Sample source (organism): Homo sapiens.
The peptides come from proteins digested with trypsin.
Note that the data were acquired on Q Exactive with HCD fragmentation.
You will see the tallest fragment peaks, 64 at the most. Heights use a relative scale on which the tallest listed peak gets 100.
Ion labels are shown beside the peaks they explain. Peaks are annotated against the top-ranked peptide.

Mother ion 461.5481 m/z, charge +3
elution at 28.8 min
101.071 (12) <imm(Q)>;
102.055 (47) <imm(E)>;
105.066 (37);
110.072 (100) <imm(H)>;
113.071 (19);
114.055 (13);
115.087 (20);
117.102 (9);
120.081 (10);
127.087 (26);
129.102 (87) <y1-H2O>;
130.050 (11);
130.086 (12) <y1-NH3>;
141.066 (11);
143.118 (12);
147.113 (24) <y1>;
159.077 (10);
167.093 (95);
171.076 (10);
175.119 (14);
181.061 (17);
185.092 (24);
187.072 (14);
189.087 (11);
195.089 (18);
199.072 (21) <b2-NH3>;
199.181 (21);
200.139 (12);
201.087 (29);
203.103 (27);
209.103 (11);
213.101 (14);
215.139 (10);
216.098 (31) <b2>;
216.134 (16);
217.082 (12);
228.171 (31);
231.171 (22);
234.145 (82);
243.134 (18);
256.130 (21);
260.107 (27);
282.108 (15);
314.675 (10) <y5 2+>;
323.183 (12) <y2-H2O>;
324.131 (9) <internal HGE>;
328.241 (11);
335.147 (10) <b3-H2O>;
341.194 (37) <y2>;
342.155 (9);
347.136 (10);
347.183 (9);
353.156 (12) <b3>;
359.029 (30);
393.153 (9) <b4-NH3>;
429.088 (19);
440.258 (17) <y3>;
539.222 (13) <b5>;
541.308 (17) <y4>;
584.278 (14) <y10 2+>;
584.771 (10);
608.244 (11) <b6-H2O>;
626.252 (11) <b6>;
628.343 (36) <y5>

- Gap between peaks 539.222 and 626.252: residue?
  Observed 87.030, residue mass 87.032, matched to serine (S).

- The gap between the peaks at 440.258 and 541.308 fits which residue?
  Taking the difference yields 101.050, in agreement with threonine (T), residue mass 101.048.

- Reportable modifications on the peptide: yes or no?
  Yes. The peptide carries the following: carbamidomethylation on H11.

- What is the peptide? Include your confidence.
    SQHGESESTVH[Carbamidomethyl]K, 90%

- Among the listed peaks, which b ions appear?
  b2, b3, b5 and b6.

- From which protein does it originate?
  Filaggrin-2 (FLG2, Q5D862), residues 1906 to 1917.